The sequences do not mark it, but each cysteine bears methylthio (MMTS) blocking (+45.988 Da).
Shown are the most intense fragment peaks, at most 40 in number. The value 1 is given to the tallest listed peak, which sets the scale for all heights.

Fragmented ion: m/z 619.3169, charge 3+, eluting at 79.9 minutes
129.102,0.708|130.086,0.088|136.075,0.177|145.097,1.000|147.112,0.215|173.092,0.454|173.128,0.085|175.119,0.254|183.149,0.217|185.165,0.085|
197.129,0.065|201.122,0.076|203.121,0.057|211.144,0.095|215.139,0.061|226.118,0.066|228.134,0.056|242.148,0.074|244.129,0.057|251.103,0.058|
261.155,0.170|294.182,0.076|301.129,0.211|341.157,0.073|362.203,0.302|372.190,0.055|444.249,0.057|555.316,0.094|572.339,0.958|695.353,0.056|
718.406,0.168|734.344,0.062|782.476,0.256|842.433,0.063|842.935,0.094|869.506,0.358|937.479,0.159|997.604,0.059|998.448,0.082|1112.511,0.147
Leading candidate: TANNDDDIKSPIPITNK
Match confidence: confident, 99%
Modifications: none | Molecular formula: C78H130N22O30 | Bonds covered: 8 of 16 | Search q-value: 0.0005 | Protein match: Proteasome activator BLM10 (BLM10, P43583) | Location: 2-18 | Protein's organism: Saccharomyces cerevisiae | Precursor neutral mass: 1854.929 Da | Stretches of unproven order: T1-A2, N3-I8, P11-I12, P13-I14
Identified fragments:
y1+	147.112
y2+	261.155
y3+	362.203
y5+	572.339
y7+	782.476
y8+	869.506
y9+	997.604
y15++	842.433
b2+	173.092
y1-H2O+	129.102
y1-NH3+	130.086
y2-NH3+	244.129
y5-NH3+	555.316
a2+	145.097
int(PI-CO)	183.149
int(IT-H2O)	197.129
int(PI)	211.144
int(IT)	215.139
y15++ M+1	842.935

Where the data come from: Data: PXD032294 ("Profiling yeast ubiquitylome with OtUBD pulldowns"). Origin (species): Saccharomyces cerevisiae. The proteins were cleaved with trypsin. Measurements were performed with Q Exactive as the instrument.